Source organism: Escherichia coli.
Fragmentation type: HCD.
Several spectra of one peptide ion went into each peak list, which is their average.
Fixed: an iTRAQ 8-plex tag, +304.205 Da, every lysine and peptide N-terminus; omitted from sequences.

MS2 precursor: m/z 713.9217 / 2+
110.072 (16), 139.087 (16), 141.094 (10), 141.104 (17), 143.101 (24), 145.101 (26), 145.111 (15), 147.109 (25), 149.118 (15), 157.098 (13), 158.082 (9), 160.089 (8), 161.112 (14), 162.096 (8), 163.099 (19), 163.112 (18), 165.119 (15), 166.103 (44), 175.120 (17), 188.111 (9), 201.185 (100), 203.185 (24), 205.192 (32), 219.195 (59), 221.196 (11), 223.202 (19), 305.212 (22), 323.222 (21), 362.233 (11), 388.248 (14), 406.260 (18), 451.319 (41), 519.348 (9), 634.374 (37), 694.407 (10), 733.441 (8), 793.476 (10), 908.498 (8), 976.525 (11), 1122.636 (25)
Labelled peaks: 451.319 [y1], 694.407 [y4], 793.476 [y5], 908.498 [y6], 406.260 [b1], 519.348 [b2], 634.374 [b3], 733.441 [b4], 976.525 [b7], 305.212 [tag ion]
Hits:
1) TLDVGADK, 0.99
Elemental formula: C48[13C]14H107N15[15N]2O20; Calculated mass: 1425.8289 Da; Protein: Phosphoenolpyruvate-dependent phosphotransferase system (ptsP, P37177); Protein positions: 499-506; Taxon: Escherichia coli; Order not fixed by the main ion series: G5-D7